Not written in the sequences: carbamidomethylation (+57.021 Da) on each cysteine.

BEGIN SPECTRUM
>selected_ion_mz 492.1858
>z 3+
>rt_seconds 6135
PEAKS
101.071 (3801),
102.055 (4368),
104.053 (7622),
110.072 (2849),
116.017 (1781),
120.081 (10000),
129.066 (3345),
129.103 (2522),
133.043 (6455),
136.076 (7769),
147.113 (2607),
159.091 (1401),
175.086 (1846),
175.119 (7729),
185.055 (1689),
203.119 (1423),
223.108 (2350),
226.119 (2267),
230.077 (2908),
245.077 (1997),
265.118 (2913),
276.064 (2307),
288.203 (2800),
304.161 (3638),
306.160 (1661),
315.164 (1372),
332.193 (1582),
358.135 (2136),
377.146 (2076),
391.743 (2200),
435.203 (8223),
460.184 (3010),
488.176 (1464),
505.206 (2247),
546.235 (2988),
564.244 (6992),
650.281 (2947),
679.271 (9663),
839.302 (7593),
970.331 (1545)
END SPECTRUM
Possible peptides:
1. GANDFMCDEMER - 0.99
Modified residues: only the fixed ones; Molecular formula: C57H87N17O23S3; Calculated mass: 1473.5323 Da; Explained intensity: 67%; Bonds covered: 9 of 11; Taxon: Homo sapiens; Order not fixed by the main ion series: G1-A2, N3-D4
Matched peaks:
- immonium F, 120.08
- y5+, 679.27
- y3+, 435.20
- y1+, 175.12
- immonium M, 104.05
- y6+, 839.30
- y4+, 564.24
- immonium C(cam), 133.04
- immonium E, 102.06
- a2+, 101.07
- y2+, 304.16
- b2+, 129.07
- y4-H2O+, 546.24
- internal ND, 230.08
- internal CD, 276.06
- b5+, 505.21
- b4+, 358.14
- internal NDF, 377.15
- internal DE, 245.08
- b5-NH3+, 488.18

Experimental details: The sample originates from Homo sapiens. Recorded for this sample: material: colorectal tissue, microdissected cells (FFPE); clinical group: cancer. Digestion was done with trypsin. Ion dissociation was performed by HCD.